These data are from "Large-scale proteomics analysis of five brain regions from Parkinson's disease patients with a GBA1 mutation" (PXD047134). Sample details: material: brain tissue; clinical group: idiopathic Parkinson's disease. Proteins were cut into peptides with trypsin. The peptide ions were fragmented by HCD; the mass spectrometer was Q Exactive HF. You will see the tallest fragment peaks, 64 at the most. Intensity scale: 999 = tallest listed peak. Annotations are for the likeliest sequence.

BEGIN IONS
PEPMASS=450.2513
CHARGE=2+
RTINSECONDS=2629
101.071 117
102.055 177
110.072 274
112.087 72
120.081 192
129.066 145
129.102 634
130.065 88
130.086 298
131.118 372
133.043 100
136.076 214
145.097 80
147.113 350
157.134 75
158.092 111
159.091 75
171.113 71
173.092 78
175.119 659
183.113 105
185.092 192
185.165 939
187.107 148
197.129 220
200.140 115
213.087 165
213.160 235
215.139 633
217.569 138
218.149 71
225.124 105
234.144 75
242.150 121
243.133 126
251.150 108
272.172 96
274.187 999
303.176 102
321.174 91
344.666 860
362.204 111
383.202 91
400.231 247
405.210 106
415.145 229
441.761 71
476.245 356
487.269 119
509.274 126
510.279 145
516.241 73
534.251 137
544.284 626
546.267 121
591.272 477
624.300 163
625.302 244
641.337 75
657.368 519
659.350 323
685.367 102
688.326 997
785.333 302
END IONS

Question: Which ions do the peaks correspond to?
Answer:
- y_1 +R, 175.119
- y_2 +Q, 303.176
- y_3 +P, 400.231
- y_5 +GS, 544.284
- y_6 +L, 657.368
- b_2 +EI, 243.133
- y_1-17, 158.092
- y_3-17, 383.202
- b_2-18, 225.124
- a_1, 102.055
- a_2, 215.139
- immonium Q, 101.071
- immonium R-17, 112.087

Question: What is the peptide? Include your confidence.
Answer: EILGSPQR [99%]

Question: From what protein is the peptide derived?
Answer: Brefeldin A-inhibited guanine nucleotide-exchange protein 3 (ARFGEF3, Q5TH69), residues 368 to 375.

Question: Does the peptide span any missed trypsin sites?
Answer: None present.

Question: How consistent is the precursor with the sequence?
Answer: +0.9 ppm, based on a calculated m/z of 450.2509.

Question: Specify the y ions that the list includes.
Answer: y1, y2, y3, y5 and y6.